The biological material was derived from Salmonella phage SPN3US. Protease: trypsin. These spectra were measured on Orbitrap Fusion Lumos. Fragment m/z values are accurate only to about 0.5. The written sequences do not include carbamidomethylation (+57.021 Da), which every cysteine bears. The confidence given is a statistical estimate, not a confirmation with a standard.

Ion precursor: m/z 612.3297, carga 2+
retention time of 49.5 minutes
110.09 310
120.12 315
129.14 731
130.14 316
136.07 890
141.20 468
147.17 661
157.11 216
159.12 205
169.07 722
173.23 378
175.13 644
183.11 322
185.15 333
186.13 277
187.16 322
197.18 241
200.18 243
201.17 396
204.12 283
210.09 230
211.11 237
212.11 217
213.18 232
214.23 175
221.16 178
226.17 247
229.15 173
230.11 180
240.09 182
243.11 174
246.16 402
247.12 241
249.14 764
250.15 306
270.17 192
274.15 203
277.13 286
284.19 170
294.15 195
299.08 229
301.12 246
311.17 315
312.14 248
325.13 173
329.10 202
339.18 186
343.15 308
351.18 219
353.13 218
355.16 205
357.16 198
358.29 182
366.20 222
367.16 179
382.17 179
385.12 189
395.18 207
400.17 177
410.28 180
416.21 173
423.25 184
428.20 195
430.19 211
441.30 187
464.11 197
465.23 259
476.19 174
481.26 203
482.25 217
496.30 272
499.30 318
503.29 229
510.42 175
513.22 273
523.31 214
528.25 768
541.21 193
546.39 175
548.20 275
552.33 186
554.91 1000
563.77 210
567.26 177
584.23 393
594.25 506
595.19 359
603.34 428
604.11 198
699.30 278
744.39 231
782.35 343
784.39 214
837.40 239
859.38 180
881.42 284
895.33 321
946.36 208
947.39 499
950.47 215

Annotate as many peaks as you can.
| m/z | ion |
|---|---|
| 147.17 | y1 +K |
| 423.25 | y3 +YL |
| 552.33 | y4 +E |
| 782.35 | y6 +TE |
| 895.33 | y7 +L |
| 201.17 | b2 +VT |
| 329.10 | b3 +Q |
| 129.14 | y1-18 |
| 183.11 | b2-18 |
| 311.17 | b3-18 |
| 784.39 | b7-17 |
| 946.36 | b8-18 |
| 173.23 | a2 |
| 301.12 | a3 |
| 603.34 | prec-18^2 |
| 136.07 | imm Y |

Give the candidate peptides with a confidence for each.
VTQLTEEYLK, probability 0.98

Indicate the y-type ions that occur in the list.
y1, y3, y4, y6 and y7.